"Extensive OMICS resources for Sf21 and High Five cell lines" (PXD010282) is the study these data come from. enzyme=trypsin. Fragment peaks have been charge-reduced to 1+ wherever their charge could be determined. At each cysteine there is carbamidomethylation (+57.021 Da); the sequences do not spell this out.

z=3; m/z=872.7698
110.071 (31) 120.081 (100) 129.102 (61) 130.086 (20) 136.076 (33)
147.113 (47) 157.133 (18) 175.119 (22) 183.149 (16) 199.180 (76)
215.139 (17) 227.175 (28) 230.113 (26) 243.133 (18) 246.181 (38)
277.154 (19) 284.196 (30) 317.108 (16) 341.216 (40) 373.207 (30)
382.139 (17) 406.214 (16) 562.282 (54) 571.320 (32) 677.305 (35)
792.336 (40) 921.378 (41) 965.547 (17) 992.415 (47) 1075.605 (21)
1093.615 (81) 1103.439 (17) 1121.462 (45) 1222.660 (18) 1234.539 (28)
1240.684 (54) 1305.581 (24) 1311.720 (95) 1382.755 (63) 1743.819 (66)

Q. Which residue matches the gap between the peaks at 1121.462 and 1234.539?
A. The residue matching the gap of 113.077 is leucine or isoleucine (L/I), residue mass 113.084.

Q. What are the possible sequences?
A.
1. KPLHQLFTQFAALEAEDDGSGDVK	99%

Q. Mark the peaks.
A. 110.071 is immonium H; 120.081 is immonium F; 129.102 is y1-18; 130.086 is y1-17; 147.113 is y1; 215.139 is internal LE-28; 230.113 is internal TQ; 243.133 is internal LE; 246.181 is y2; 317.108 is internal DGSG; 562.282 is y6; 677.305 is y7; 792.336 is y8; 921.378 is y9; 965.547 is b8; 992.415 is y10; 1075.605 is b9-18; 1093.615 is b9; 1103.439 is y11-18; 1121.462 is y11; 1234.539 is y12; 1240.684 is b10; 1305.581 is y13; 1311.720 is b11; 1382.755 is b12